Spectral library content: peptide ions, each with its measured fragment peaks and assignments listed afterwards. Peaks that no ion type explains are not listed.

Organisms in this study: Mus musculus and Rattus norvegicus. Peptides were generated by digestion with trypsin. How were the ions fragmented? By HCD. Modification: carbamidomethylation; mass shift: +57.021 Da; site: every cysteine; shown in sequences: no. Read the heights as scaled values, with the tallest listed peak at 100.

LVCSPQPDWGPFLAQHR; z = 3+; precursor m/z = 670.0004
picco 101.071: 19 "imm Q"
picco 110.071: 23 "imm H"
picco 120.081: 20 "imm F"
picco 133.043: 30 "imm C(cam)"
picco 155.081: 6 "internal GP"
picco 157.096: 4 "internal SP-CO"
picco 159.091: 32 "imm W"
picco 175.119: 24 "y(1)"
picco 185.092: 5 "internal SP"
picco 185.164: 100 "a(2)"
picco 198.123: 10 "internal PQ-CO"
picco 213.086: 11 "internal PD"
picco 213.159: 39 "b(2)"
picco 220.075: 12 "internal CS-CO"
picco 226.118: 59 "internal PQ"
picco 233.165: 6 "internal FL-CO"
picco 248.069: 13 "internal CS"
picco 261.159: 21 "internal FL"
picco 312.177: 10 "y(2)"
picco 373.190: 14 "b(3)"
picco 399.164: 6 "internal PDW"
picco 434.744: 13 "y(7)++"
picco 438.195: 11 "internal PQPD"
picco 440.235: 9 "y(3)"
picco 456.187: 7 "internal PDWG"
picco 463.254: 10 "y(8)++"
picco 473.179: 9 "internal CSPQ"
picco 511.273: 25 "y(4)"
picco 556.291: 10 "y(9)++"
picco 556.800: 10 "y(9)++ isotope"
picco 624.362: 18 "y(5)"
picco 653.325: 5 "y(11)-H2O++"
picco 662.332: 47 "y(11)++"
picco 717.357: 8 "y(12)-H2O++"
picco 717.848: 9 "y(12)-NH3++"
picco 771.424: 8 "y(6)"
picco 774.885: 19 "y(13)++"
picco 818.403: 7 "y(14)++"
picco 868.476: 41 "y(7)"
picco 898.415: 8 "y(15)++"
picco 925.499: 44 "y(8)"
picco 1111.578: 27 "y(9)"
picco 1226.603: 7 "y(10)"
picco 1323.657: 61 "y(11)"
Assignment confidence: confident